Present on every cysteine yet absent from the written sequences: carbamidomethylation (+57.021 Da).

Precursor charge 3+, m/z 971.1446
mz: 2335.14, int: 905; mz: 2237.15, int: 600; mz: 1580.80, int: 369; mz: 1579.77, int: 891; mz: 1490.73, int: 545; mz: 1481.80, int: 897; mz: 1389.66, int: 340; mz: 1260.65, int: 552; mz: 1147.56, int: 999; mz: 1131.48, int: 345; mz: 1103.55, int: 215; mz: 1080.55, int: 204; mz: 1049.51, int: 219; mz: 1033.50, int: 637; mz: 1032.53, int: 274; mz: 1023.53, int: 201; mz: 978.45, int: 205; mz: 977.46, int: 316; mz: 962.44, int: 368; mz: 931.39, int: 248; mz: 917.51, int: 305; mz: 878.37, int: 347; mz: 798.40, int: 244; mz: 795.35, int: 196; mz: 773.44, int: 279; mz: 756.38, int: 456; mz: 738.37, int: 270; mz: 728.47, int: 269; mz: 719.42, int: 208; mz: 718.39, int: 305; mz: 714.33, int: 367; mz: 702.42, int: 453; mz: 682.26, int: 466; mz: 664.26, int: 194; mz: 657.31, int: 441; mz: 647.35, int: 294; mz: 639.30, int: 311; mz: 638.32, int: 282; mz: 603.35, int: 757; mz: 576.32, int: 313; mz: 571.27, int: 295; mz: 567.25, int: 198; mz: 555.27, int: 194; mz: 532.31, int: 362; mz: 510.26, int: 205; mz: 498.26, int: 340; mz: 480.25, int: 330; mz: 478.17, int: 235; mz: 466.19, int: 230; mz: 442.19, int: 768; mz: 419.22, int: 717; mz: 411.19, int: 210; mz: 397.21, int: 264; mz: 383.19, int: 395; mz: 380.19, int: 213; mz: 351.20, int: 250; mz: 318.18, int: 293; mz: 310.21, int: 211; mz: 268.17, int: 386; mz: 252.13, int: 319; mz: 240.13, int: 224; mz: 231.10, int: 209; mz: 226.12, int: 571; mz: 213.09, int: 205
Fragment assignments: 318.18: y3 +NGK; 419.22: y4 +T; 532.31: y5 +L; 603.35: y6 +A; 702.42: y7 +V; 773.44: y8 +A; 917.51: y10 +GS; 1032.53: y11 +D; 1147.56: y12 +D; 1260.65: y13 +I; 1490.73: y15 +TE; 466.19: b4; 567.25: b5 +T; 682.26: b6 +D; 795.35: b7 +L; 664.26: b6-18; 977.46: b9-18; 978.45: b9-17; 213.09: a2; 442.19: int. PQTD
First choice: (-17.03)-QEPQTDLTVANAGLTEIDDGSAVALTNGK
Confidence: 99%
Runners-up: none found
Modifications: cyclisation to pyroglutamate on the N-terminus; Chemical formula: C122H199N33O49; Intensity explained: 35%; Cleavages seen: 15 of 28; Source protein: YAG7-like dimerisation domain-containing protein (SMACR_08269, A0A8S8ZRD1); Organism: Sordaria macrospora; Precursor neutral mass: 2910.412 Da; Order not fixed by the main ion series: Q1-Q4, T8-L14, T15-E16, G20-S21, N27-K29

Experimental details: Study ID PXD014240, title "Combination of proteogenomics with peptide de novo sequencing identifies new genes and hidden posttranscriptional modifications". The material is from Sordaria macrospora. Recorded for this sample: strain: R19027 (wild type); genotype: wild type; genome: PRJNA391581; material: mycelium; time: 7 days; medium: BMM liquid medium; method: trypsin digestion, pH 8. Proteins were cut into peptides with trypsin.